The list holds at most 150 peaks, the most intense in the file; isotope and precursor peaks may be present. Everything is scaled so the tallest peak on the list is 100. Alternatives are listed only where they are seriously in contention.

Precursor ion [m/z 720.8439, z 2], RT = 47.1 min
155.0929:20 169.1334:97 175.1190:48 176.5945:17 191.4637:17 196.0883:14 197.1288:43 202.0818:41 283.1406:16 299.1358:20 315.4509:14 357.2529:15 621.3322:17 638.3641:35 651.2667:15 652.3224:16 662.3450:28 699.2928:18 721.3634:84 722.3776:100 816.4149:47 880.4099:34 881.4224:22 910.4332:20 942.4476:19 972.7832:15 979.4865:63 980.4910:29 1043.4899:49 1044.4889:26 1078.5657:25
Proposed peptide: SNPVYAM[+15.9949]SEALSR (99%)
Modified residues: oxidation on M7 | Error: +1.2 ppm | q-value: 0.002 | Residues whose order the peaks leave open: S1-N2, A6-M7, S8-S12
Peak identities: 175.12 y1; 202.08 b2; 299.14 b3; 662.35 y6; 816.41 y8-CH4SO; 880.41 y8; 979.49 y9-CH4SO; 980.49 y9-CH4SO iso1; 1043.49 y9; 1044.49 y9 iso1

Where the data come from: The sample derives from Cupriavidus metallidurans CH34. Recorded for this sample: medium: Tris-buffered mineral salt medium with sodium gluconate. Proteins were cut into peptides with trypsin. Measured on Orbitrap Exploris 480 (HCD).